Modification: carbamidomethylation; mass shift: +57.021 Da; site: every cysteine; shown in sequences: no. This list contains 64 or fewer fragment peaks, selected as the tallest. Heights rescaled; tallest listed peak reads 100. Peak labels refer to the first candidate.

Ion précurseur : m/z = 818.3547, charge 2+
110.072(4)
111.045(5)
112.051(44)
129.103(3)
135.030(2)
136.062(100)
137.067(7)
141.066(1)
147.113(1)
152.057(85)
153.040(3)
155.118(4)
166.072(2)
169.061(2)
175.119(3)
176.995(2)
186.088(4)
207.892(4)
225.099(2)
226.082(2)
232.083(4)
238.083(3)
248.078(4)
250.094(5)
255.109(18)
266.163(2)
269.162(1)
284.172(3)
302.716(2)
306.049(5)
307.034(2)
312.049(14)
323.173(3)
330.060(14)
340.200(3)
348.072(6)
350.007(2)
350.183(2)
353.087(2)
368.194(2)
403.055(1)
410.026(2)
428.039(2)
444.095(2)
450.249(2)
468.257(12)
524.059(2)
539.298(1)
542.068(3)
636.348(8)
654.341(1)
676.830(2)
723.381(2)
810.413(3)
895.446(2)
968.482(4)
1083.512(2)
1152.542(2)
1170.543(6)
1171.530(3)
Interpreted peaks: y1 +K = 147.113, y2 +H = 284.172, y4 +PS = 468.257, y5 +A = 539.298, y6 +P = 636.348, y7 +S = 723.381, y8 +S = 810.413, y10 +GT = 968.482, y11 +D = 1083.512, y12 +S = 1170.543, b2 +AN = 186.088, b3 +S(ph) = 353.087, y1-H2O = 129.103, y2-H2O = 266.163, y4-H2O = 450.249, y12-H2O = 1152.542, y14-H3PO4++ = 676.830, b2-NH3 = 169.061, b3-H3PO4 = 255.109, b4-H3PO4 = 368.194, immonium H = 110.072
Proposed peptide: ANS(ph)ISDGTSSPAPSHK
Estimated confidence: 99%
Modifications: phosphorylation on S3
Elemental formula: C63H103N20O29P
Monoisotopic mass: 1634.6937 Da
Bond coverage: 12 of 15
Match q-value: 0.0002
Organism: Neurospora crassa
Observed mass: 1634.695 Da
Residues the ladder does not order: A1-N2, G7-T8, P13-S14

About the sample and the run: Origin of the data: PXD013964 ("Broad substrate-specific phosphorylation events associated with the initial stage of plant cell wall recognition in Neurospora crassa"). Origin (species): Neurospora crassa. Experimental condition: strain: FGSC 2489; genotype: wild type; medium: Vogel's salts, pre-grown on 2% sucrose; treatment: glucomannodextrins; dose: 2 mM; time: 2 minute; extract: IMAC phosphopeptide enrichment. Proteolysis was carried out with trypsin. Recorded on Q Exactive.